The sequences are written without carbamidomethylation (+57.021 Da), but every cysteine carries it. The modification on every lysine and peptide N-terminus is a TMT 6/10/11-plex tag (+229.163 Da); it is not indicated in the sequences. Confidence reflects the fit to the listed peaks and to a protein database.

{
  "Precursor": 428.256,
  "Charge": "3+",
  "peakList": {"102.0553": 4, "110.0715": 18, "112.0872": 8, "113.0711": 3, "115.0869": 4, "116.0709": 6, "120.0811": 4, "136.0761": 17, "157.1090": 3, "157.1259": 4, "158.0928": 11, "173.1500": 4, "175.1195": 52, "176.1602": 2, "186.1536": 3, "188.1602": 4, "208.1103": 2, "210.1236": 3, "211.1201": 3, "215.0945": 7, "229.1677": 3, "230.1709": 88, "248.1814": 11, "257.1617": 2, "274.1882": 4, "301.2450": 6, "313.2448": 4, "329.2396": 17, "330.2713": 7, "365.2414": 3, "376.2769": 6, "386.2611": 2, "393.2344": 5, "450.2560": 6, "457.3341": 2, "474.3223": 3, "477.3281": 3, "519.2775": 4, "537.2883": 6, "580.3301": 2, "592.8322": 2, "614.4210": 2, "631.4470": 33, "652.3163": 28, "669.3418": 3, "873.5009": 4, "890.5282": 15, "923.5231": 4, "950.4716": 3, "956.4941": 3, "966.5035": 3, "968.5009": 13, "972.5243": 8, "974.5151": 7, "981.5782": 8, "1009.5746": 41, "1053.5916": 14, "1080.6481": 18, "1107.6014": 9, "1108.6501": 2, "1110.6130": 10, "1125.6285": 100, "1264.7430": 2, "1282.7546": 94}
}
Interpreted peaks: imm R-17 = 112.0872, imm Y = 136.0761, y1-18 = 157.1090, y1-17 = 158.0928, y1 = 175.1195, cleaved tag = 230.1709, y2-17 = 257.1617, y2 = 274.1882, a1 = 365.2414, b1 = 393.2344, b2 = 450.2560, b3-18 = 519.2775, b3 = 537.2883, y3-17 = 614.4210, y3 = 631.4470, b4 = 652.3163, y6-17 = 873.5009, y6 = 890.5282, a5 = 981.5782, b5 = 1009.5746, a6 = 1080.6481, b6 = 1108.6501, parent = 1282.7546
Candidate peptides:
#1 YGSDKVR [99%]
Modifications: only the fixed ones; Formula: C51[13C]8H97N13[15N]2O16; Intensity explained: 59%; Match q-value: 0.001; Source protein: Dolichyl-phosphate beta-glucosyltransferase (ALG5, Q9Y673); Residues the ladder does not order: none

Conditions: The biological material was derived from Homo sapiens. The sample: strain: iPSC line with NKX2-1 GFP and SFTPC tdTomato reporters; material: iPSC-derived alveolar epithelial type 2 cells; genotype: doxycycline-inducible KRAS G12D in AAVS1; extract: whole proteome; tmt mix: doxycycline vs vehicle. For digestion, trypsin was used. Data acquired on Q Exactive HF-X. The peak lists were processed by MaxQuant, which moves fragments of known charge to their 1+ m/z.